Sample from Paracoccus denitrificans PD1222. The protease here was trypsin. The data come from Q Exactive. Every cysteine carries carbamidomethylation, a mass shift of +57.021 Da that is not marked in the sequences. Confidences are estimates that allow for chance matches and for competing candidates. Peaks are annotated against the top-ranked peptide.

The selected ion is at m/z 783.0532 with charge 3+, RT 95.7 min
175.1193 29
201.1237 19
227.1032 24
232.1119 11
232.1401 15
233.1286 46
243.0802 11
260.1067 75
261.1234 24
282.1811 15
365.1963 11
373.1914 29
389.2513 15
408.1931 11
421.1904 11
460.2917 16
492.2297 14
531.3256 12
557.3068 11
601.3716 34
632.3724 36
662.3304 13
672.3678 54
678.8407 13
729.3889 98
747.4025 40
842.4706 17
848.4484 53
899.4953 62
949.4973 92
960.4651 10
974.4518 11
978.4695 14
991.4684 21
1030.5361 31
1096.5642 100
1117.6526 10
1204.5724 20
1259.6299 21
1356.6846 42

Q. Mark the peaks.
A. y1 +R at 175.1193 | y3 +TL at 389.2513 | y4 +A at 460.2917 | y5 +A at 531.3256 | y6 +T at 632.3724 | y7 +D at 747.4025 | y8 +T at 848.4484 | y9 +T at 949.4973 | y10 +F at 1096.5642 | y11 +Y at 1259.6299 | y12 +P at 1356.6846 | y12^2 at 678.8407 | b2 +VC at 260.1067 | b3 +I at 373.1914 | b6 +FAA at 662.3304 | b10 at 991.4684 | y7-H2O at 729.3889 | y7-H2O^2 at 365.1963 | a2 at 232.1119 | internal PY-CO at 233.1286 | internal PY at 261.1234 | internal PYF at 408.1931 | internal CIF at 421.1904 | internal CIFA at 492.2297

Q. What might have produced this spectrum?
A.
#1 VCIFAAGTGNPYFTTDTAATLR, firm, 99%

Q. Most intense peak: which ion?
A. What appears at m/z 1096.5642 is y10, namely the last 10 residues (FTTDTAATLR), charge 1+.